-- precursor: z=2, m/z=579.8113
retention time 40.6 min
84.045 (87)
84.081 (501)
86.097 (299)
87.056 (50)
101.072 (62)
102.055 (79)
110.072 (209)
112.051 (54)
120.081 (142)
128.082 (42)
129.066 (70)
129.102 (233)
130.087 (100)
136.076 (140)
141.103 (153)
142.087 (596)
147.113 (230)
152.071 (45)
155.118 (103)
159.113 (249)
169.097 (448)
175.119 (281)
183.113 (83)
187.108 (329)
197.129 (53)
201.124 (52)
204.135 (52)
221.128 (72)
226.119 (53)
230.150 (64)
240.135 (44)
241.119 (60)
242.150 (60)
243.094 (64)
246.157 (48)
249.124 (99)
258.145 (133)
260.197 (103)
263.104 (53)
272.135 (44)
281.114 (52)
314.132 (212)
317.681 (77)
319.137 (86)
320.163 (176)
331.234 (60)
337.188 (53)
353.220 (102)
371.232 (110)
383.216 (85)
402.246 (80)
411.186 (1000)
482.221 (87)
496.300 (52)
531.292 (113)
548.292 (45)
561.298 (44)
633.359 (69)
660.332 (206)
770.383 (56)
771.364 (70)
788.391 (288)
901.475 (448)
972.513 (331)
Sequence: K[+58.0055]ALQEELNR
Conf.: more likely than not
Measured neutral mass: 1157.608 Da
Identified fragments:
  84.045 imm. E-H2O
  86.097 imm. L/I
  87.056 imm. N
  101.072 imm. Q
  102.055 imm. E
  159.113 a1
  175.119 y1
  230.150 a2
  240.135 b2-H2O
  241.119 b2-NH3
  258.145 b2
  272.135 y2-NH3
  353.220 b3-H2O
  371.232 b3
  402.246 y3
  531.292 y4
  660.332 y5
  770.383 y6-H2O
  771.364 y6-NH3
  788.391 y6
  901.475 y7
  972.513 y8

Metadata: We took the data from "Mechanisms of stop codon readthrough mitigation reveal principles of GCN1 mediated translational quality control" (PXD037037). Organisms in this study: Caenorhabditis elegans and Homo sapiens. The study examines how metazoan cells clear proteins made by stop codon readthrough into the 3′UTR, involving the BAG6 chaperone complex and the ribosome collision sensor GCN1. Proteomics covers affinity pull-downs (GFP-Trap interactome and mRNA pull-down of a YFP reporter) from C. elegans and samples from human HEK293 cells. Digestion protease: trypsin. The fragmentation method was HCD, and the measurements were made on Q Exactive HF.